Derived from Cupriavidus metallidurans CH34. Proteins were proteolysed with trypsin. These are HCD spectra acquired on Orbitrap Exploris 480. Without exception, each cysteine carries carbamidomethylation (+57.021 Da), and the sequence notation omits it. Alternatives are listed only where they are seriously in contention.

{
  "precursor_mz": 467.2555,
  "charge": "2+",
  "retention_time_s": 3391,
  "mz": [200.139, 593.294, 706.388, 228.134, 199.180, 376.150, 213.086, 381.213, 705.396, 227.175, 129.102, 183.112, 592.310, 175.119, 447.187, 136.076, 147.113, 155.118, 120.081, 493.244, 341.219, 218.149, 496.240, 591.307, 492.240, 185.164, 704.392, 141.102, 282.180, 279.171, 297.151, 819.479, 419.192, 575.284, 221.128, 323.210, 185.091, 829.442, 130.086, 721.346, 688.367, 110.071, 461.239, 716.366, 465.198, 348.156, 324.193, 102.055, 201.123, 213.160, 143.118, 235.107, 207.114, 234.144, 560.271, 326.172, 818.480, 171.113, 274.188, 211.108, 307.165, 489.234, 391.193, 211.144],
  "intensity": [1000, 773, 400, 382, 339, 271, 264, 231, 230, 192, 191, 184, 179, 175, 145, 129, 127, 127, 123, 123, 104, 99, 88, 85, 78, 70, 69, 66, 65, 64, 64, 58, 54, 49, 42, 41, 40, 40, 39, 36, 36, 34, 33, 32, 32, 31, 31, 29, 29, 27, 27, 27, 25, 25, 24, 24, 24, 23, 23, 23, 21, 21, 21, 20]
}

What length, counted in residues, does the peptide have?
It contains 8 residues.

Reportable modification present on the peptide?
No, nothing to report.

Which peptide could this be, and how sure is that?
- NLIPDYAK: 99%

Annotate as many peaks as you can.
* 147.113 = y1
* 218.149 = y2
* 381.213 = y3
* 496.240 = y4
* 593.294 = y5
* 297.151 = y5^2
* 706.388 = y6
* 228.134 = b2
* 341.219 = b3
* 716.366 = b6
* 129.102 = y1-18
* 130.086 = y1-17
* 201.123 = y2-17
* 575.284 = y5-18
* 688.367 = y6-18
* 211.108 = b2-17
* 323.210 = b3-18
* 324.193 = b3-17
* 200.139 = a2
* 185.091 = internal-PD-28
* 207.114 = internal-YA-28
* 211.144 = internal-IP
* 213.086 = internal-PD
* 235.107 = internal-YA
* 326.172 = internal-IPD
* 376.150 = internal-PDY
* 447.187 = internal-PDYA
* 489.234 = internal-IPDY
* 136.076 = immonium Y
Probable co-eluting peptide: LLIVTTDR [z=2] - y1 175.119, b2 227.175, y3 391.193, y4 492.240, y5 591.307, y6 704.392